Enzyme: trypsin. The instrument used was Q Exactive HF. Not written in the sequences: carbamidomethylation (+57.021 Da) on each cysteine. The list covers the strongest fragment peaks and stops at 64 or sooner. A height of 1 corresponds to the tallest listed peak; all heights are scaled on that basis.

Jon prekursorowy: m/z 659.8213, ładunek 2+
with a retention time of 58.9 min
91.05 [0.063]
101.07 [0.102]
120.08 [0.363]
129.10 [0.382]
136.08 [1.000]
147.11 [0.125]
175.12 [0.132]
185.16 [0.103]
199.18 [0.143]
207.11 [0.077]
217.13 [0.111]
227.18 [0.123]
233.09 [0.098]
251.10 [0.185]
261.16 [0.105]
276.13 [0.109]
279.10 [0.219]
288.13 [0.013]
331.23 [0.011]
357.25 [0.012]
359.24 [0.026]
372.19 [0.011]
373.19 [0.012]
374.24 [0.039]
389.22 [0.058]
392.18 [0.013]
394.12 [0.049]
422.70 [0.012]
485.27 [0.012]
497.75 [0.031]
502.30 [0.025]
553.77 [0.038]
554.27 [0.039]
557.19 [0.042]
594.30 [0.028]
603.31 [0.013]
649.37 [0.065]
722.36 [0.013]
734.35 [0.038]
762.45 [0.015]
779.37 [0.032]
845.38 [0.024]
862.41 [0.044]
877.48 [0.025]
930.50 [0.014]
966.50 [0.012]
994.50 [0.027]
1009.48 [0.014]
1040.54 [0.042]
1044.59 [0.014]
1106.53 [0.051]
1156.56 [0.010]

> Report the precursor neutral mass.
Neutral mass: 1317.628 Da; formula: (m/z − 1.00728) × 2.

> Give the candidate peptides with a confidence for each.
YDYDIFQLKN
Est. probability: 99%

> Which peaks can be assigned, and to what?
immonium Y: 136.08
immonium F: 120.08
b2: 279.10
a2: 251.10
int FQ: 276.13
y2: 261.16
immonium Q: 101.07
y5: 649.37
int IFQ: 389.22
int DYD: 394.12
y8: 1040.54
b4: 557.19
y3: 374.24
y7: 877.48
y4: 502.30
y6: 762.45
int YDI: 392.18
y4-NH3: 485.27

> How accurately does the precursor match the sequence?
The theoretical value, m/z 659.8193, yields a relative error of +3.0 ppm.